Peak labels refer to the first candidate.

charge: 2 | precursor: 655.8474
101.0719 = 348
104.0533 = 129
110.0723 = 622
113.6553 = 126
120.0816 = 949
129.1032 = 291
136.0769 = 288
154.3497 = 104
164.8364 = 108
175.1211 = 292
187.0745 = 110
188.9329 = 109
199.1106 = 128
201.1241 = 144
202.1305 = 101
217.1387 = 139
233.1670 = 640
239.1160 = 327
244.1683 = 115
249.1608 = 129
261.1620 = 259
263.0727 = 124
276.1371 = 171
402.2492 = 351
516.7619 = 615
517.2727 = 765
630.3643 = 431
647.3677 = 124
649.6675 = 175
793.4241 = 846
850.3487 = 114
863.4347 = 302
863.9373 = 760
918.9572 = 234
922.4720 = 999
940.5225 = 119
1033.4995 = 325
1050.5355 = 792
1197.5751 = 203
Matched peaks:
y7 922.4720
imm(F) 120.0816
y6 793.4241
y8 1050.5355
y4 517.2727
a2 233.1670
y8-H2O²⁺ 516.7619
y5 630.3643
y3 402.2492
imm(Q) 101.0719
y8-NH3 1033.4995
y1 175.1211
imm(Y) 136.0769
b2 261.1620
y9 1197.5751
int. FQ 276.1371
Proposed sequence: LFQEYIDNLR (firm, 99%)
Modifications: none
Elemental formula: C60H91N15O18
Calculated monoisotopic mass: 1309.6667 Da
Error: +10.4 ppm
Share of listed intensity explained: 64%
Backbone bonds with an ion: 8 of 9
Neutral mass: 1309.680 Da

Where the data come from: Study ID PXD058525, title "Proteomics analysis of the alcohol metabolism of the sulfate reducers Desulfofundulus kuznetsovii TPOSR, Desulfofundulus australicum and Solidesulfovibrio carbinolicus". The sample was digested using trypsin. Tandem mass spectra were obtained on Orbitrap Exploris 480 by means of HCD fragmentation.